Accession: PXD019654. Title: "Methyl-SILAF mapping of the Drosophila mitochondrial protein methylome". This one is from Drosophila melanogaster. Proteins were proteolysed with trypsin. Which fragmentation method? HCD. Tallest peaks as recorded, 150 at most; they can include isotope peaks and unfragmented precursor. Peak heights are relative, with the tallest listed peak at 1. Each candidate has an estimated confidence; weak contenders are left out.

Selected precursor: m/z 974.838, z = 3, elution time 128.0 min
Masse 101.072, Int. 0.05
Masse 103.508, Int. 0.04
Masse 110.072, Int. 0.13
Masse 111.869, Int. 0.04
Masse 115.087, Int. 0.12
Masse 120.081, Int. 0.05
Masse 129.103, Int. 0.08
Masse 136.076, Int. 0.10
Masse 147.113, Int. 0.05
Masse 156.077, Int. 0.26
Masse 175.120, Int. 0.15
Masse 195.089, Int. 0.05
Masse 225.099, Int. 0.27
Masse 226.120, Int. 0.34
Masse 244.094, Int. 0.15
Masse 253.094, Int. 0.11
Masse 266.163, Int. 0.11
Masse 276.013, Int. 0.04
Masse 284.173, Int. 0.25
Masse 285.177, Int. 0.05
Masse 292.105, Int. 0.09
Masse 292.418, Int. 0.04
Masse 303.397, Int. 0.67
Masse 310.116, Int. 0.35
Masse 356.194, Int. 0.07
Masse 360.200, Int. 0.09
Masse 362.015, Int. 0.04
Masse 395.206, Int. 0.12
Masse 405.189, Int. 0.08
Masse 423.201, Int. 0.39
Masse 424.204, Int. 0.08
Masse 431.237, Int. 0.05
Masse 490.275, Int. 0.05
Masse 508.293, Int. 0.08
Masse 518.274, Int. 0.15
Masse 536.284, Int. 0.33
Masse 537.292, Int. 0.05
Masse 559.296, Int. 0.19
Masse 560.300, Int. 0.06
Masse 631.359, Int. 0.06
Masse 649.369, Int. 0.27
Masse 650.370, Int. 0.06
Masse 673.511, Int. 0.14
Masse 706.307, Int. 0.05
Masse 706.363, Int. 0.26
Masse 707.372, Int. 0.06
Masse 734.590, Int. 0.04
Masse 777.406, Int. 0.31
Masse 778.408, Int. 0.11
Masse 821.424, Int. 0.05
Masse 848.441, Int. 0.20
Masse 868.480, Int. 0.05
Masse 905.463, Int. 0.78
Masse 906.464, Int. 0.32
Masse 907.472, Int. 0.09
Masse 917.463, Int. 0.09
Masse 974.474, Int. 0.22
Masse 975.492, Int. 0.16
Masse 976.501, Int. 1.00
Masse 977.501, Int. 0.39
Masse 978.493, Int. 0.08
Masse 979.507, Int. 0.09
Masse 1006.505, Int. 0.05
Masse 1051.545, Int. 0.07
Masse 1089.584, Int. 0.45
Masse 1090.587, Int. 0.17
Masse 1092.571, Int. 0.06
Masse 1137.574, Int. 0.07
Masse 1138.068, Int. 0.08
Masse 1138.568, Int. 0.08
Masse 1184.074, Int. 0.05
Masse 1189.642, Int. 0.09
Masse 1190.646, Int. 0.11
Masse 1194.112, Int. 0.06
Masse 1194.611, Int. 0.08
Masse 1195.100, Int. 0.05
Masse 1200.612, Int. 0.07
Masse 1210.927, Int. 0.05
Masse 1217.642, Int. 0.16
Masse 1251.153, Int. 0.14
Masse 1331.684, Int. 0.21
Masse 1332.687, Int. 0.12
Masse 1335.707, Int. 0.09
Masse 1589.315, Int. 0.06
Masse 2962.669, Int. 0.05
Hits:
  N[+0.9840]HGIILGDANKENTLNQLAGAAFGAAGQR: 98%
Modifications: deamidation on N1
Monoisotopic mass: 2921.4744 Da
Bonds covered: 19 of 28
Matched peaks:
| m/z | ion |
|---|---|
| 101.072 | imm. Q |
| 110.072 | imm. H |
| 120.081 | imm. F |
| 175.120 | y1 |
| 195.089 | int. HG |
| 225.099 | a2 |
| 244.094 | int. EN |
| 253.094 | b2 |
| 292.105 | b3-H2O |
| 310.116 | b3 |
| 356.194 | int. LNQ |
| 360.200 | y3 |
| 395.206 | a4 |
| 405.189 | b4-H2O |
| 423.201 | b4 |
| 424.204 | b4 iso1 |
| 431.237 | y4 |
| 508.293 | a5 |
| 518.274 | b5-H2O |
| 536.284 | b5 |
| 537.292 | b5 iso1 |
| 559.296 | y6 |
| 560.300 | y6 iso1 |
| 631.359 | b6-H2O |
| 649.369 | b6 |
| 650.370 | b6 iso1 |
| 706.363 | y7 |
| 707.372 | y7 iso1 |
| 777.406 | y8 |
| 778.408 | y8 iso1 |
| 821.424 | b8 |
| 848.441 | y9 |
| 905.463 | y10 |
| 906.464 | y10 iso1 |
| 907.472 | y10 iso2 |
| 917.463 | b17++ |
| 976.501 | y11 |
| 977.501 | y11 iso1 |
| 1006.505 | b10 |
| 1051.545 | y21++ |
| 1089.584 | y12 |
| 1090.587 | y12 iso1 |
| 1137.574 | y23++ |
| 1138.068 | y23++ iso1 |
| 1138.568 | y23++ iso2 |
| 1194.112 | y24++ |
| 1194.611 | y24++ iso1 |
| 1200.612 | y13-NH3 |
| 1217.642 | y13 |
| 1331.684 | y14 |
| 1332.687 | y14 iso1 |
| 1335.707 | y27++ |